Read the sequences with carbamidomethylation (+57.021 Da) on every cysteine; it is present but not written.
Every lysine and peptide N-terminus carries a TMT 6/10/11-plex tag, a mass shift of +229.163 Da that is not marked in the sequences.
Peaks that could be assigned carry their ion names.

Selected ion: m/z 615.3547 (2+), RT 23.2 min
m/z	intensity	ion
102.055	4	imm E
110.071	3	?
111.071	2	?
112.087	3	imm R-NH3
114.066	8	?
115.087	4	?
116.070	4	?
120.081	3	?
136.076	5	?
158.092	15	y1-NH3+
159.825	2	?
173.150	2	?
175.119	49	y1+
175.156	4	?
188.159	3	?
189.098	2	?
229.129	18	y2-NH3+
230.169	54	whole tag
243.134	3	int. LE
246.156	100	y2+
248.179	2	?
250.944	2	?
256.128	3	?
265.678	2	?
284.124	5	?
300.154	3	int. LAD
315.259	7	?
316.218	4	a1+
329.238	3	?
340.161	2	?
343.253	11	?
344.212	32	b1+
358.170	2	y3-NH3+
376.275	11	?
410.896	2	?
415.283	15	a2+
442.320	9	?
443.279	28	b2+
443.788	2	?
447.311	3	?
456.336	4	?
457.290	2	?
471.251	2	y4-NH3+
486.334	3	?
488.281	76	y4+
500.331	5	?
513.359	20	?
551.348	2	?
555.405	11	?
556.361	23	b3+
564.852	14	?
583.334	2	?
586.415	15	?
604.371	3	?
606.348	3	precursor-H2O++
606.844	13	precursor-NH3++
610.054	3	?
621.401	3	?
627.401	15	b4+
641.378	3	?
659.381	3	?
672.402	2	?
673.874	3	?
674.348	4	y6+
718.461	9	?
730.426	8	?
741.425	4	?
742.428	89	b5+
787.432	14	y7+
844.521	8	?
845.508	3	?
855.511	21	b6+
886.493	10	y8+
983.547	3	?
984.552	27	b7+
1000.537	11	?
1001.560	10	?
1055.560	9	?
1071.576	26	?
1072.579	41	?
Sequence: NVLADLEAR
Match confidence: very high, 99%
Other contenders: none
Modifications: only the fixed ones; Error: -2.4 ppm; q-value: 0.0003; Protein match: Heat-inducible transcription repressor HrcA (hrcA, A0A5P6NCC6); Position in protein: 51-59

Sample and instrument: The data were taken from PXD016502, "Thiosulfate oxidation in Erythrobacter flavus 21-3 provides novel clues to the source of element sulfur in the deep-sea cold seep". The sample material stems from Qipengyuania flava. The study asks how the cold-seep bacterium Erythrobacter flavus 21-3, which lacks the Sox complex, oxidises thiosulfate and makes zero-valent sulfur. TMT proteomics compared cells grown in 2216E medium with or without 40 mM thiosulfate, harvested at 18 h and 36 h, in three biological replicates. Candidate genes were then tested with knockout mutants. The sample: strain: 21-3; genome: CP032228; material: cells; genotype: wild type; medium: 2216E marine broth in artificial seawater. Enzyme used for proteolysis: trypsin. These are HCD spectra acquired on Q Exactive Plus.